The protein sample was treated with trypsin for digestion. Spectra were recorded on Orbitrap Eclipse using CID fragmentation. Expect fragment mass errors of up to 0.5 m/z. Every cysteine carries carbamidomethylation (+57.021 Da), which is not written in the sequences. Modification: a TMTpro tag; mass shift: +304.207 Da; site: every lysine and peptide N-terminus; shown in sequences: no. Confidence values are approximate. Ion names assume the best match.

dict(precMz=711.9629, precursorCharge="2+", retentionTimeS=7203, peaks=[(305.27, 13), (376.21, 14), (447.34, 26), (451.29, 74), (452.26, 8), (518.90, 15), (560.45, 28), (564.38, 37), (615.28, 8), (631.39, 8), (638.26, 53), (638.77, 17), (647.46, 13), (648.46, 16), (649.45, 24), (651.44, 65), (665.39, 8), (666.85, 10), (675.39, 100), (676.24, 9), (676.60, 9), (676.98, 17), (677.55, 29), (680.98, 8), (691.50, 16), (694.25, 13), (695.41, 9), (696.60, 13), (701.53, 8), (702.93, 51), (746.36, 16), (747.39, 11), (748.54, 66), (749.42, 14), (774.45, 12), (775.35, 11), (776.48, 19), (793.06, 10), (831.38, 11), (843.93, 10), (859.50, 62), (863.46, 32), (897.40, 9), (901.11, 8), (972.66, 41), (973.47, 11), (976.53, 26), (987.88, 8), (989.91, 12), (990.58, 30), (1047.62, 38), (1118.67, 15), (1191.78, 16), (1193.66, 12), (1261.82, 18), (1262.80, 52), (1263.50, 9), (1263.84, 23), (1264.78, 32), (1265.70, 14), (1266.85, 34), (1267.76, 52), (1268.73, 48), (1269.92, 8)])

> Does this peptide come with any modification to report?
No modifications to list.

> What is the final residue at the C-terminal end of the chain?
Lysine, written K.

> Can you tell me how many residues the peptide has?
A total of 8 residues.

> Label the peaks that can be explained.
b1: 376.21
b2: 447.34
y1: 451.29
y1 13C: 452.26
b3: 560.45
y2: 564.38
b4: 675.39
b4 13C: 676.24
y3: 677.55
parent-H2O(2+): 702.93
b5: 746.36
y4: 748.54
y4 13C: 749.42
b6: 859.50
y5: 863.46
b7: 972.66
b7 13C: 973.47
y6: 976.53
y7: 1047.62

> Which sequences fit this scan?
AALDAIIK
Est. probability: 0.99

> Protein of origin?
ABC transporter substrate-binding protein (J4032_06790, A0ABY3WFC9), residues 290 to 297 (other genes whose proteins hold it: 2).

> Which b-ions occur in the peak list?
b1, b2, b3, b4, b5, b6 and b7.

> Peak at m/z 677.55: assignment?
Assignment for m/z 677.55: y3, i.e. the last 3 residues (IIK), charge 1+.

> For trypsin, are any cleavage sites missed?
Missed cleavages: none.